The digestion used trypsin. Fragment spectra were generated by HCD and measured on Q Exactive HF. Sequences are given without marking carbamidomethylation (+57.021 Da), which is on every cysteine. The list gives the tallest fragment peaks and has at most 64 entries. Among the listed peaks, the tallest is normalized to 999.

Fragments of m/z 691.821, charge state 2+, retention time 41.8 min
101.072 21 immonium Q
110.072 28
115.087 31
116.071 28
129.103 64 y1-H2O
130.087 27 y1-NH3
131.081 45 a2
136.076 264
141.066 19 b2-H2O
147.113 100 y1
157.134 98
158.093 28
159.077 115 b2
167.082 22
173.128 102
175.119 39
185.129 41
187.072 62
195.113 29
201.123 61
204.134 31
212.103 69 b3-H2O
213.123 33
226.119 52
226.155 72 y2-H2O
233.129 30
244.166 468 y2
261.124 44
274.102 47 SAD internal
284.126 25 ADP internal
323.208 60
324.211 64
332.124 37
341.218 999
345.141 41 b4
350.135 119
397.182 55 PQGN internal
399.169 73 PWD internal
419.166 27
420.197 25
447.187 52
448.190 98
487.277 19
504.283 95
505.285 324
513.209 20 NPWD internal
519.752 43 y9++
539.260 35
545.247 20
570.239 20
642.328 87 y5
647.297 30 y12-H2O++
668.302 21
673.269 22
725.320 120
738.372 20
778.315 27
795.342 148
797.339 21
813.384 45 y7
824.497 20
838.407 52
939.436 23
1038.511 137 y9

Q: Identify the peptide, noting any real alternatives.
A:
1. ASADPQGNPWDPK	99%